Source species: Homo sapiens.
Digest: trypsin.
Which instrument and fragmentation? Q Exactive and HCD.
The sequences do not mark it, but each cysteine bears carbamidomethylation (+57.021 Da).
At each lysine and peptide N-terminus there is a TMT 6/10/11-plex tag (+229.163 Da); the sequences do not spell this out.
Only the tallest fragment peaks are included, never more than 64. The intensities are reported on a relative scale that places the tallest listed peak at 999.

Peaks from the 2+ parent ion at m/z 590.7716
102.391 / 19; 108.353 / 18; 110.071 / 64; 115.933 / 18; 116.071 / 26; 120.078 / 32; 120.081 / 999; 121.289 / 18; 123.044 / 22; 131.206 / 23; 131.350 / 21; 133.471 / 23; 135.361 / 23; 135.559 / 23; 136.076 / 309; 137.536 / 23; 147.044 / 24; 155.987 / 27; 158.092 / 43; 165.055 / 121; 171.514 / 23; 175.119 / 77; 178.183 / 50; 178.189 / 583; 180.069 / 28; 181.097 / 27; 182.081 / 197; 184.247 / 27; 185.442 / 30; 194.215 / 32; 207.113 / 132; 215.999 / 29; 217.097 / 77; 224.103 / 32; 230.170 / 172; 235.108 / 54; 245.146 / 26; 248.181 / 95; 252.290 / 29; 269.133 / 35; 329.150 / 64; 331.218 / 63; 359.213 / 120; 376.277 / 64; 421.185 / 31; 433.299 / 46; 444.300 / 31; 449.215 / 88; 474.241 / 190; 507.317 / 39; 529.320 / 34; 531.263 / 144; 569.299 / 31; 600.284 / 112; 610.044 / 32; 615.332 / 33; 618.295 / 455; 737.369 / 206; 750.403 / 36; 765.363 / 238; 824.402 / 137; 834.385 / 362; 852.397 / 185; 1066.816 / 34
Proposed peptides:
1) EDGSFSFY - 99%
Elemental formula: C52[13C]4H74N9[15N]O18
Matched intensity: 66%
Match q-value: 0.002
Neutral mass: 1179.529 Da
Termini: one end was not made by the enzyme
Peak labels: imm. F (120.08); imm. Y (136.08); y1 (182.08); SF-CO internal (207.11); SF-H2O internal (217.10); whole tag (230.17); SF internal (235.11); y2 (329.15); a1 (331.22); b1 (359.21); b2 (474.24); b3 (531.26); b4-H2O (600.28); b4 (618.30); a5 (737.37); b5 (765.36); a6 (824.40); b6-H2O (834.39); b6 (852.40)